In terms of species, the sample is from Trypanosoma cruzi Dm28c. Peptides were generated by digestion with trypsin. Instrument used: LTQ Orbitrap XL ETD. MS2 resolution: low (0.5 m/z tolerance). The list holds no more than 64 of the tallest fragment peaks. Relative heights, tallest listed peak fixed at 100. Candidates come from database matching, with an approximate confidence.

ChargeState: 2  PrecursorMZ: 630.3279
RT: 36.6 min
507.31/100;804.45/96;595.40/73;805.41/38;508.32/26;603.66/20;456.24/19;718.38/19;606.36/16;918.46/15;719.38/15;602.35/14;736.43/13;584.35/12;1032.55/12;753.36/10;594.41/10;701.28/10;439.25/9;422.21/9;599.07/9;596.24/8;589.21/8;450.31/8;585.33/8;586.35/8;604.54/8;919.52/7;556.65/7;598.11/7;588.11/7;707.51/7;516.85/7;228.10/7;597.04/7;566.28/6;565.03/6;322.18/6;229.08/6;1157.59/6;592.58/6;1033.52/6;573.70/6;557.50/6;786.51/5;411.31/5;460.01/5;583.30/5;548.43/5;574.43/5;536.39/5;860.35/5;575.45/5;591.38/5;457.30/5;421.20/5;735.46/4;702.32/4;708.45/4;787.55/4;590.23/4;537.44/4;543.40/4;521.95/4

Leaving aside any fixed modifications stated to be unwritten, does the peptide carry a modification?
None.

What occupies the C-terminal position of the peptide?
Residue: arginine (R).

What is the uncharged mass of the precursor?
1258.641 Da, from (m/z − 1.00728) × 2.

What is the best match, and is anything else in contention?
INNNPTVGQFR (prob. 99%)

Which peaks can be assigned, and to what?
507.31 = y4, 804.45 = y7, 805.41 = y7+i, 508.32 = y4+i, 456.24 = b4, 606.36 = y5, 918.46 = y8, 736.43 = b7-NH3, 1032.55 = y9, 753.36 = b7, 439.25 = b4-NH3, 450.31 = y3, 919.52 = y8+i, 707.51 = y6, 516.85 = y9(2+), 228.10 = b2, 322.18 = y2, 1033.52 = y9+i, 786.51 = y7-H2O, 457.30 = b4+i, 735.46 = b7-H2O

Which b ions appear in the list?
b2, b4 and b7.

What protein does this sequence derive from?
Cytochrome c oxidase subunit 10, putative (Tc00.1047053510783.49, Q4CZ48), residues 66 to 76 (not unique: other genes encoding it, 2).

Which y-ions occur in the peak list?
y2, y3, y4, y5, y6, y7, y8 and y9.